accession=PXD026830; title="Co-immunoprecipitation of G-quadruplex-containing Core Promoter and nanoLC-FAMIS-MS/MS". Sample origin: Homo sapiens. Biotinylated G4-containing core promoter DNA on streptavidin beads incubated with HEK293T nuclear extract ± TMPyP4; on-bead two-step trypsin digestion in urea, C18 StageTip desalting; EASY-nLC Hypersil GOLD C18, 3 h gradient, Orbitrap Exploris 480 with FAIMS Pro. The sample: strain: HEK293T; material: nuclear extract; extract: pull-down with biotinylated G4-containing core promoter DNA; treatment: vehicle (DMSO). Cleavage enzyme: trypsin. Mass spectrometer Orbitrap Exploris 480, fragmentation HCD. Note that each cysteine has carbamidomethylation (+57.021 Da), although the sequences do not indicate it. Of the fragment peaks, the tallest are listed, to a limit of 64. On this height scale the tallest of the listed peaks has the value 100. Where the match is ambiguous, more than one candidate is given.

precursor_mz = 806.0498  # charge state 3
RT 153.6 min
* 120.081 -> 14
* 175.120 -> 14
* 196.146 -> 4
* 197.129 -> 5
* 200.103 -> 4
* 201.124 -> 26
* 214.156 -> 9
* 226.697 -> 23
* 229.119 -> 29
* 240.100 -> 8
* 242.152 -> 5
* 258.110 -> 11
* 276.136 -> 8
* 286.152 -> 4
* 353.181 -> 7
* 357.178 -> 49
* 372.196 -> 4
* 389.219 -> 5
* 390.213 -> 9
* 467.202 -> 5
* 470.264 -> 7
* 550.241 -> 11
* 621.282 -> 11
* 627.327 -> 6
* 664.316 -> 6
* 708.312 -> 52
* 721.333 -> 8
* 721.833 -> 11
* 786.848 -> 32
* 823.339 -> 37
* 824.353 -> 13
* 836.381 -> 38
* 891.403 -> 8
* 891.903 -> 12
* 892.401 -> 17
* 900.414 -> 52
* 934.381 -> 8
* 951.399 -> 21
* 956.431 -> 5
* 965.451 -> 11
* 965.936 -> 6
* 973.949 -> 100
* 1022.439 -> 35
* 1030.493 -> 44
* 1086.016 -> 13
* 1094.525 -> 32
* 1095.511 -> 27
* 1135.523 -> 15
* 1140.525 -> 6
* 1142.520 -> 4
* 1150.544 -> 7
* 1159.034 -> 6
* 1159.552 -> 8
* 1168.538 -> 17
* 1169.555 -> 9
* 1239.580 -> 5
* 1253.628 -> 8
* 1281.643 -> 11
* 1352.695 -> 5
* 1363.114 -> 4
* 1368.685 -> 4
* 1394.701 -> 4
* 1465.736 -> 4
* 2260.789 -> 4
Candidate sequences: no peptide assigned